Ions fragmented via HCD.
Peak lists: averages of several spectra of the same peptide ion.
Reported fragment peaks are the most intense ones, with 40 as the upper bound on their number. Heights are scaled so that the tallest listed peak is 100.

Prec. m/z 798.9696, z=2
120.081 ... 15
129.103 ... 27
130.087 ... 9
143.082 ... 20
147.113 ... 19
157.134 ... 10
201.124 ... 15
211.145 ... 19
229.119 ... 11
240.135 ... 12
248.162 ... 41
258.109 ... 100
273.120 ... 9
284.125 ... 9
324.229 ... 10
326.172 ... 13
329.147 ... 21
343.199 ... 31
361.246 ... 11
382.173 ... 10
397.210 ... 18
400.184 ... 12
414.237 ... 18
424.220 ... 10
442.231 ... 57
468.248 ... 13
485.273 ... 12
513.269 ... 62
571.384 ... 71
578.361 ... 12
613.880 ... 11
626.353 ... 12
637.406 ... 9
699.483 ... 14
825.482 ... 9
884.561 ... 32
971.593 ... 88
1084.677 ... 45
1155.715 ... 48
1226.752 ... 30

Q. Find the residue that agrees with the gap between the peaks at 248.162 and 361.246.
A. The gap comes to 113.084. The residue that fits is leucine or isoleucine (L/I), residue mass 113.084.

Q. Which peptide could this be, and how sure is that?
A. AADLAAISGQKPLITK
P(correct): 0.99

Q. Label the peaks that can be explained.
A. y_1-H2O = 129.103, y_1-NH3 = 130.087, b_2 = 143.082, y_1 = 147.113, internal IS = 201.124, internal PL = 211.145, internal DL = 229.119, y_2 = 248.162, b_3 = 258.109, internal SGQ = 273.120, internal PLI = 324.229, internal AAIS = 343.199, y_3 = 361.246, a_5 = 414.237, b_5-H2O = 424.220, b_5 = 442.231, a_6 = 485.273, b_6 = 513.269, y_5 = 571.384, y_11^2 = 578.361, y_12^2 = 613.880, b_7 = 626.353, y_6 = 699.483, y_8 = 884.561, y_9 = 971.593, y_10 = 1084.677, y_11 = 1155.715, y_12 = 1226.752

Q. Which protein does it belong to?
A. Large ribosomal subunit protein uL5 (rplE, P62399), residues 54 to 69.

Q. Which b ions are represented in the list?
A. b2, b3, b5, b6 and b7.

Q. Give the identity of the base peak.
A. The ion observed at m/z 258.109 is b_3. It represents the first 3 residues (AAD), charge 1+.